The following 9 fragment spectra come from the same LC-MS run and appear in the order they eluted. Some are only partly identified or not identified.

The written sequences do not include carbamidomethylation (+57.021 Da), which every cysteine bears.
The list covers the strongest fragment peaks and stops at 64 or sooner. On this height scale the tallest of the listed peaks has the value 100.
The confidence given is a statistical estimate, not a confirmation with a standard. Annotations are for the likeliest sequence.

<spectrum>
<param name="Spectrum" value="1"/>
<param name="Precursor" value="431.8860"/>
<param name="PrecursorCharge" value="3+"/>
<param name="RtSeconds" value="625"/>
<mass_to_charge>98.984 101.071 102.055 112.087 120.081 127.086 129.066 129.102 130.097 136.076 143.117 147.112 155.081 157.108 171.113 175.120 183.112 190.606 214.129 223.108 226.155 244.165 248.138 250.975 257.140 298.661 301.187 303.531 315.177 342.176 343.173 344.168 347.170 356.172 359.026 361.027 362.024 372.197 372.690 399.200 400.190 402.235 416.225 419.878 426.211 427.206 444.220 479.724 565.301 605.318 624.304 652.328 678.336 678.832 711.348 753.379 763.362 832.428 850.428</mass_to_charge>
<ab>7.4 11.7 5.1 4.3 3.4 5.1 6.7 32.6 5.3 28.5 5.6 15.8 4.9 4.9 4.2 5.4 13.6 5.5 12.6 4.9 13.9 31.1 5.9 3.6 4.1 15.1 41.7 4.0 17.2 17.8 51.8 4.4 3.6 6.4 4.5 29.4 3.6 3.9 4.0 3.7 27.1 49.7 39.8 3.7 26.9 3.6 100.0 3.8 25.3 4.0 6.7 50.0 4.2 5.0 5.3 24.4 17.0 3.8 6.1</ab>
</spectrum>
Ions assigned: y1 at 147.112; y2 at 244.165; y3 at 301.187; y4 at 402.235; y5 at 565.301; y6 at 652.328; y7 at 753.379; y8 at 850.428; b2 at 214.129; b3 at 343.173; b4 at 444.220; y1-H2O at 129.102; y2-H2O at 226.155; y8-H2O at 832.428; b6-H2O at 624.304; b7-H2O at 711.348; b7-H2O 2+ at 356.172; a3 at 315.177; a4 at 416.225; parent-NH3 3+ at 426.211; int. GP-CO at 127.086; int. GP at 155.081; E immonium at 102.055; R-NH3 immonium at 112.087; Y immonium at 136.076
Proposed peptides:
1. RGETPTSYTGPK [near certain]

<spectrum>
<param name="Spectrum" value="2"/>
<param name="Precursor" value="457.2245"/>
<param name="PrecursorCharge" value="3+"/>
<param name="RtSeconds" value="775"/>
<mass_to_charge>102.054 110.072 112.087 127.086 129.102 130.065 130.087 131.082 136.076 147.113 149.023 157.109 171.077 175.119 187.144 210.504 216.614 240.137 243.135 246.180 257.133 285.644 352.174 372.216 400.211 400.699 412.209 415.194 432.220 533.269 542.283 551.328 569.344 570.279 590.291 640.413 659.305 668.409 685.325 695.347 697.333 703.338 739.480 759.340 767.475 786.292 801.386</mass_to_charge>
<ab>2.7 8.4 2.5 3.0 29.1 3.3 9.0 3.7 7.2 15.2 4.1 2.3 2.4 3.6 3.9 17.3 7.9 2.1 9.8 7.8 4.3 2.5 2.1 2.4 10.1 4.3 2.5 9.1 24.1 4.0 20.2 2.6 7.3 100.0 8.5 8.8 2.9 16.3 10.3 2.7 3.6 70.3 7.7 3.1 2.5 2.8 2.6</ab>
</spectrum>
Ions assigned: y1 at 175.119; b6 at 703.338; y1-H2O at 157.109; b6-H2O at 685.325; R-NH3 immonium at 112.087; Y immonium at 136.076
Proposed peptides:
1. TTICNLYTMPR [long shot]

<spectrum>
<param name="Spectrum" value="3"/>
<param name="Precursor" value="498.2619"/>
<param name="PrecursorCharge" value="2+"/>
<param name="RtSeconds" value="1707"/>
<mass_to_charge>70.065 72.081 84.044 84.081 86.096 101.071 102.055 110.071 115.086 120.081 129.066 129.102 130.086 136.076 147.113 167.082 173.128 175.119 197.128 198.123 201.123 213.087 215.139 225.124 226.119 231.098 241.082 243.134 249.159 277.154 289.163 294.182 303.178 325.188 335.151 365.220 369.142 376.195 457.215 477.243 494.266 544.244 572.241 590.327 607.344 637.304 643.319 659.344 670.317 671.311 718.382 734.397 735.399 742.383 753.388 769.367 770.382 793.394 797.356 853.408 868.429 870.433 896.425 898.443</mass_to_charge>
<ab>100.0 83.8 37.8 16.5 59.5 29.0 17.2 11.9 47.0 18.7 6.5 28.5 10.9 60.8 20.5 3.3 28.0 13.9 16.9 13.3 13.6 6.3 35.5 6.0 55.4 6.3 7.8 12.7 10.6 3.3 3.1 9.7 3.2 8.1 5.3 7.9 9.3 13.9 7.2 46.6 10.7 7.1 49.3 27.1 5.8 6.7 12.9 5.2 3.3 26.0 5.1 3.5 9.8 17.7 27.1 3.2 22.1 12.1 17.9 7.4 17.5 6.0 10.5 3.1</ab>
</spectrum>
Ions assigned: y1 at 175.119; y2 at 289.163; y3 at 376.195; y4 at 477.243; y5 at 590.327; y6 at 753.388; b2 at 243.134; b2-H2O at 225.124; a1 at 102.055; a2 at 215.139; E-H2O immonium at 84.044; L/I immonium at 86.096; Y immonium at 136.076
Proposed peptides:
1. ELYLTSNR [near certain]

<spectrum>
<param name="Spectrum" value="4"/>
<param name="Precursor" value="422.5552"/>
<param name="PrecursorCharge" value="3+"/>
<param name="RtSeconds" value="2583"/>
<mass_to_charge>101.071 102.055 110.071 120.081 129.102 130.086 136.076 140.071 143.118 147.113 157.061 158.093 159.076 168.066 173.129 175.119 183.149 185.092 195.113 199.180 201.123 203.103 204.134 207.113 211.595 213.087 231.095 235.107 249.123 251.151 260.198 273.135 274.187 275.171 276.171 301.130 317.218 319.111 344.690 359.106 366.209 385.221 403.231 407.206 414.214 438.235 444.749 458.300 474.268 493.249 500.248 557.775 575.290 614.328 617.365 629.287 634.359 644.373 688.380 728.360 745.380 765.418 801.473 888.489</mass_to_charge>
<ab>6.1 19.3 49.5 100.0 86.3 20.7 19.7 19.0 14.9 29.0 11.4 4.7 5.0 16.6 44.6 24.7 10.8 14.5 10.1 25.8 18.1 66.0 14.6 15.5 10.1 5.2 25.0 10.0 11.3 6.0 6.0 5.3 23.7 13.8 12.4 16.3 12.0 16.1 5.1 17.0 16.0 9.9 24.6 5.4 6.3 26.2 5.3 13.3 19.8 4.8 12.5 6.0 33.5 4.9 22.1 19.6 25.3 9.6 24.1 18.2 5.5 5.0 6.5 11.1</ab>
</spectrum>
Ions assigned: y1 at 147.113; y2 at 204.134; y3 at 275.171; y4 at 438.235; y5 at 575.290; y6 at 688.380; y6 2+ at 344.690; y7 at 801.473; y8 at 888.489; y8 2+ at 444.749; b2 at 231.095; y1-H2O at 129.102; y1-NH3 at 130.086; b2-H2O at 213.087; a2 at 203.103; int. IHY at 414.214; E immonium at 102.055; H immonium at 110.071; F immonium at 120.081; Y immonium at 136.076
Proposed peptides:
1. TEFSIIHYAGK [near certain]

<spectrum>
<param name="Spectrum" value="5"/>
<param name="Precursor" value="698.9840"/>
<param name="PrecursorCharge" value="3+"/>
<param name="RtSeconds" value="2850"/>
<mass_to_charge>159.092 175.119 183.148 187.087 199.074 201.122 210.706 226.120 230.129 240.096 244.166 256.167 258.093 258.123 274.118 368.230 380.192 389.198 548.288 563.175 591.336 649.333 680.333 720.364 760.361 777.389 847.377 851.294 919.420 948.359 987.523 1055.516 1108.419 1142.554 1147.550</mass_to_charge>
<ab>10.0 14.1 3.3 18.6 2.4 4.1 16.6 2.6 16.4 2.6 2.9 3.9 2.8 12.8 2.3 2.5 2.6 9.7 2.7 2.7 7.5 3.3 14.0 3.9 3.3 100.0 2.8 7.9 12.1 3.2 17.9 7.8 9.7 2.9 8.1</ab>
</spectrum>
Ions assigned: y1 at 175.119; y6 at 680.333; y7 at 777.389; y7 2+ at 389.198; y9 at 987.523; y10 at 1147.550; y14 2+ at 847.377; y16 2+ at 919.420; b2 at 258.123; b9 at 1108.419; y7-NH3 at 760.361; y7-H2O 2+ at 380.192; a2 at 230.129; W immonium at 159.092
Proposed peptides:
1. AWGSECEKCPLPGTEAFR [very likely]

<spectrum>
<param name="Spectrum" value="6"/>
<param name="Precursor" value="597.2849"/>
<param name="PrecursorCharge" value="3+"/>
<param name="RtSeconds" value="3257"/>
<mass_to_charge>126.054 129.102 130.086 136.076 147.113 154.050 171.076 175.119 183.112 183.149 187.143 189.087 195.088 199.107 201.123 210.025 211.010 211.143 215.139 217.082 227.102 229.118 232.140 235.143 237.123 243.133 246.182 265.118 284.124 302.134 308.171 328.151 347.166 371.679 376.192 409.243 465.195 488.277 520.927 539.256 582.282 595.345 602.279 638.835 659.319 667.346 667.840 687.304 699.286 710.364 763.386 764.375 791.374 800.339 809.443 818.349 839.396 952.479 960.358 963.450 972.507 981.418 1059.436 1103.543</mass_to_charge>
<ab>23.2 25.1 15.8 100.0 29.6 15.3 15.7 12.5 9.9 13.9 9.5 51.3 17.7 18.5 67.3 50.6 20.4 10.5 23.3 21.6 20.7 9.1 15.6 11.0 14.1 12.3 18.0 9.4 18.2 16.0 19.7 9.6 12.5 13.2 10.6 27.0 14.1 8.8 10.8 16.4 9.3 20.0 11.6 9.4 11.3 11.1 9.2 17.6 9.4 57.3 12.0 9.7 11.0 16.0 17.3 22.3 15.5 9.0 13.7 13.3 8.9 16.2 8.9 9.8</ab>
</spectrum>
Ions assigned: y1 at 147.113; y2 at 246.182; y3 at 409.243; y5 at 595.345; y6 at 710.364; y7 at 809.443; y8 at 972.507; y9 at 1103.543; b2 at 217.082; b6 at 687.304; b7 at 818.349; b8 at 981.418; y1-H2O at 129.102; y1-NH3 at 130.086; b7-H2O at 800.339; a2 at 189.087; a6 at 659.319; int. VDS-H2O at 284.124; int. VDS at 302.134; int. LGH at 308.171; int. YVDS at 465.195; Y immonium at 136.076
Proposed peptides:
1. SELGHYMYVDSVYVK [near certain]
Probable co-eluting peptide: TYLGNALVCTCYGGSR [z=3] - y1 at 175.119; b2 at 265.118; y4 at 376.192; y5 at 539.256; y6 at 699.286; y9 at 1059.436

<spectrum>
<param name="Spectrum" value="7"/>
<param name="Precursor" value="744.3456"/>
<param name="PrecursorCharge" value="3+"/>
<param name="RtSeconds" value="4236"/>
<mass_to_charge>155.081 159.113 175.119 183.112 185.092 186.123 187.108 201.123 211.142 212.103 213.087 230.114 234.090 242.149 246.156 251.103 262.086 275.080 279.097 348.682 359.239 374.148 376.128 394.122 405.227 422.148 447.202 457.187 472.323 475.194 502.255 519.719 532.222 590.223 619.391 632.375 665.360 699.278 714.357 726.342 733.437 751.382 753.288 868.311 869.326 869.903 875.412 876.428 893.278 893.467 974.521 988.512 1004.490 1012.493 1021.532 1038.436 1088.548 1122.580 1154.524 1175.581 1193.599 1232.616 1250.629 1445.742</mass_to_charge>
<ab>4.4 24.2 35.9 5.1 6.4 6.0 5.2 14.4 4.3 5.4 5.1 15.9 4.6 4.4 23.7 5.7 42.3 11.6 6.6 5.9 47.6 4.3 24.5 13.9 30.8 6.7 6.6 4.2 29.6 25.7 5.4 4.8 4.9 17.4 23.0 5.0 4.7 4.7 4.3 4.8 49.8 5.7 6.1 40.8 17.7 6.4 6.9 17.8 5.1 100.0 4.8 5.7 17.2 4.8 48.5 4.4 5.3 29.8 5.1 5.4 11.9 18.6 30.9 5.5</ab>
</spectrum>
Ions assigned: y1 at 175.119; y2 at 246.156; y3 at 359.239; y4 at 472.323; y5 at 619.391; y6 at 733.437; y7 at 893.467; y8 at 1021.532; y9 at 1122.580; y10 at 1193.599; y11 at 1250.629; b2 at 262.086; b3 at 376.128; b4 at 475.194; b5 at 590.223; b6 at 753.288; b7 at 868.311; y7-NH3 at 876.428; y8-NH3 at 1004.490; y10-H2O at 1175.581; y11-H2O at 1232.616; y15-H2O 2+ at 869.903; b4-H2O at 457.187; a2 at 234.090; a4 at 447.202; int. TQ-H2O at 212.103; int. TQ at 230.114; int. IGA at 242.149; int. DY-CO at 251.103; int. CN at 275.080; int. DY at 279.097; int. CNV at 374.148; int. DYD at 394.122; int. CNF at 422.148
Proposed peptides:
1. TCNVDYDIGATQCNFILAR [near certain]

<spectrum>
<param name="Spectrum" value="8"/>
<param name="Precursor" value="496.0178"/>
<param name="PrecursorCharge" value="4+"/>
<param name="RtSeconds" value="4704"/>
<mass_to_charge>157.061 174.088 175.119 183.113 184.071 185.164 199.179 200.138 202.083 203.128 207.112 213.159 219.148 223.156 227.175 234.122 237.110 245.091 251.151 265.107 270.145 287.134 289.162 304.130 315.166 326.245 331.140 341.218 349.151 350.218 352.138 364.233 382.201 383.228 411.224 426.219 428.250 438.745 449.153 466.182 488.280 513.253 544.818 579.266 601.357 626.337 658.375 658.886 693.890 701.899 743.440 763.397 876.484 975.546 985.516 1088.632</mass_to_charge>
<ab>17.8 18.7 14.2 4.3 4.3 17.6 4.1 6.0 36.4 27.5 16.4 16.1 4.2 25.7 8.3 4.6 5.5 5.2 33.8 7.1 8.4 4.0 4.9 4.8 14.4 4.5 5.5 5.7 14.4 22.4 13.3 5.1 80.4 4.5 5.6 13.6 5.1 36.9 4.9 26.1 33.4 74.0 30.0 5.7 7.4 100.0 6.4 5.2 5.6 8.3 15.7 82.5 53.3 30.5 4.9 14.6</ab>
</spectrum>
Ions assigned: y1 at 175.119; b2 at 213.159; b9 at 975.546; b9 2+ at 488.280; b11 2+ at 626.337; a2 at 185.164
Proposed peptides:
1. VINAINVNHEFDLLDVR [likely]

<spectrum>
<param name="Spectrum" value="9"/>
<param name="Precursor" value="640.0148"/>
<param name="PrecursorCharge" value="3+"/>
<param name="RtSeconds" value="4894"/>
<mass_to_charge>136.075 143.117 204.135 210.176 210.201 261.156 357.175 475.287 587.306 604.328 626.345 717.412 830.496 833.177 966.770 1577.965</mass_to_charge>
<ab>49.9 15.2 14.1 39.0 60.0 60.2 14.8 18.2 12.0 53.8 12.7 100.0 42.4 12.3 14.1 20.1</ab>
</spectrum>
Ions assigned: y2 at 204.135; y3 at 261.156; y5 at 475.287; y6 at 604.328; y7 at 717.412; y8 at 830.496; b6 at 626.345; y6-NH3 at 587.306; int. LNE at 357.175; Y immonium at 136.075
Proposed peptides:
1. VGLNELYNGQILETIGGK [very likely]

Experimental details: This sample is of Homo sapiens origin. Human aortic valve leaflets from heart transplant donors (controls) and from patients with calcific aortic valve disease, the latter split into noncalcified and calcified regions, were profiled by extracellular matrix proteomics to study hyalectan remodelling. This dataset holds the guanidine hydrochloride (core matrisome) extracts. Sample details: material: aortic valve leaflet; extract: 4 M guanidine hydrochloride extract (core matrisome), deglycosylated. Proteolysis: trypsin. Tandem mass spectra were obtained on Q Exactive HF by means of HCD fragmentation.